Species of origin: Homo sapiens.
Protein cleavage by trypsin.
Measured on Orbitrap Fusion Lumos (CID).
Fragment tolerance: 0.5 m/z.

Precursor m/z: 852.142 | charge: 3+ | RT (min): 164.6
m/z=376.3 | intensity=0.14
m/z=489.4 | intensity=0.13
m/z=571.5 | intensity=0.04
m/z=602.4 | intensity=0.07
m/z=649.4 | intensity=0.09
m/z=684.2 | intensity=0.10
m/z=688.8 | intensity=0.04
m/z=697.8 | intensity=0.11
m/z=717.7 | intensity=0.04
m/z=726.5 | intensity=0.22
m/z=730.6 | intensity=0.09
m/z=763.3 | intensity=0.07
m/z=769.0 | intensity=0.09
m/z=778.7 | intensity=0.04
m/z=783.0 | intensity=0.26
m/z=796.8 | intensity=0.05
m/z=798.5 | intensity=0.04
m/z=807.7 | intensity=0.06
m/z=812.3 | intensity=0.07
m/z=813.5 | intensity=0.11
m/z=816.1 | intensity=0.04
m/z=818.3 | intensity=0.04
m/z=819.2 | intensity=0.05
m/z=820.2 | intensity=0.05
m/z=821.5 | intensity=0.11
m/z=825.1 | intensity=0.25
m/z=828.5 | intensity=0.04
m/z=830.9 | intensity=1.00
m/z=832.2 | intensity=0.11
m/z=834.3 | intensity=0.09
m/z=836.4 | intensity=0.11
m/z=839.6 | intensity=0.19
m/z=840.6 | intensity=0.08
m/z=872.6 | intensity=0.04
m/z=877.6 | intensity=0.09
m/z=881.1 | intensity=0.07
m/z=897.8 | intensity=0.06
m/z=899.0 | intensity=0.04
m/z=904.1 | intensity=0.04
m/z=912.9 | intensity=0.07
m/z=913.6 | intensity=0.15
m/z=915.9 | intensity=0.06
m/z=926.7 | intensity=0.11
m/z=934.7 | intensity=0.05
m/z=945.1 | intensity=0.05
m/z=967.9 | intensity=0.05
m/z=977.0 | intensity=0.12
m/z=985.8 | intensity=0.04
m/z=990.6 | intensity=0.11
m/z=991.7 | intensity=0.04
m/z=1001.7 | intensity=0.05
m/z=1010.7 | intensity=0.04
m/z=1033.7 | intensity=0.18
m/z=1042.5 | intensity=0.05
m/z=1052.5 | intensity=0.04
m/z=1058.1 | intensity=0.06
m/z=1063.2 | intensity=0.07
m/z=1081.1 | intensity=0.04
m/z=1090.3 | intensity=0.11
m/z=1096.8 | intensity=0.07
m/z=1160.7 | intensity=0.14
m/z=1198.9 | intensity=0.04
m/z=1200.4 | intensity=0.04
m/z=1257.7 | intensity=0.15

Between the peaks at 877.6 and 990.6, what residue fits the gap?
For a gap of 113.0, the match is leucine or isoleucine (L/I), with residue mass 113.1.

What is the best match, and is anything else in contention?
[TMT6plex]-NLNLNDESQHGLLM[Oxidation]QLLK[TMT6plex]
Confidence: almost certain, 99%

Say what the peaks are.
376.3 (y1), 489.4 (y2), 602.4 (y3), 730.6 (y4), 877.6 (y5), 990.6 (y6), 1160.7 (y8), 649.4 (y9++), 821.5 (y12++), 571.5 (b3), 798.5 (b5), 913.6 (b6), 1042.5 (b7), 1257.7 (b9), 697.8 (b10++), 726.5 (b11++), 783.0 (b12++), 839.6 (b13++), 977.0 (b15++), 1033.7 (b16++), 1090.3 (b17++), 1081.1 (b17-H2O++), 830.9 (b13-H2O++ or b13-NH3++), 991.7 (y6 iso1)

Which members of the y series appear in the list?
y1, y2, y3, y4, y5, y6, y8, y9 and y12.

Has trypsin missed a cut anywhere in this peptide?
Missed sites: 0.

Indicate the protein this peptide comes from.
Exportin-7 (XPO7, Q9UIA9), residues 204 to 221.